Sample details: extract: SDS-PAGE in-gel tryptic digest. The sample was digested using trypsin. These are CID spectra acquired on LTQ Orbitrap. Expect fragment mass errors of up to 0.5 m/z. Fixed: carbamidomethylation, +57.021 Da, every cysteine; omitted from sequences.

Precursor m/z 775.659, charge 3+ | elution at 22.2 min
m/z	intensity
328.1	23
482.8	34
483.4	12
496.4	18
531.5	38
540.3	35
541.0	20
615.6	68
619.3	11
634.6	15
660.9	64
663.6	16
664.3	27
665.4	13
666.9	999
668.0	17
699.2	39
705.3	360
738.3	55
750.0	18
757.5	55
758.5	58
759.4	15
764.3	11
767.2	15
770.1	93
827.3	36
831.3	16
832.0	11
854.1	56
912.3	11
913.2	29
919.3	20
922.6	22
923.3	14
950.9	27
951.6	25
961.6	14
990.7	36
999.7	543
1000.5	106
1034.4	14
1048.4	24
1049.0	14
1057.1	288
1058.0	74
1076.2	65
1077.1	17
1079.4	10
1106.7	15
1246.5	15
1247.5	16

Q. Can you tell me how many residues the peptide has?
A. 19 residues in total.

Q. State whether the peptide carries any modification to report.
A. No reportable modification.

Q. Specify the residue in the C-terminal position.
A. Arginine, written R.

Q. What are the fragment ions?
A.
* 664.3 = y5
* 827.3 = y6
* 482.8 = y7^2+
* 540.3 = y8^2+
* 854.1 = y13^2+
* 922.6 = y14^2+
* 950.9 = y15^2+
* 999.7 = y16^2+
* 666.9 = y16^3+
* 1057.1 = y17^2+
* 705.3 = y17^3+
* 738.3 = y18^3+
* 328.1 = b3
* 1076.2 = b18^2+
* 770.1 = precursor-H2O^3+
* 665.4 = y5 M+1

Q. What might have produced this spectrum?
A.
  IVDPGHYFAMDDHYMENDR (confident)

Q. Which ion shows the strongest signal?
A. m/z 666.9 is assigned as y16^3+, that is, the last 16 residues (PGHYFAMDDHYMENDR), charge 3+.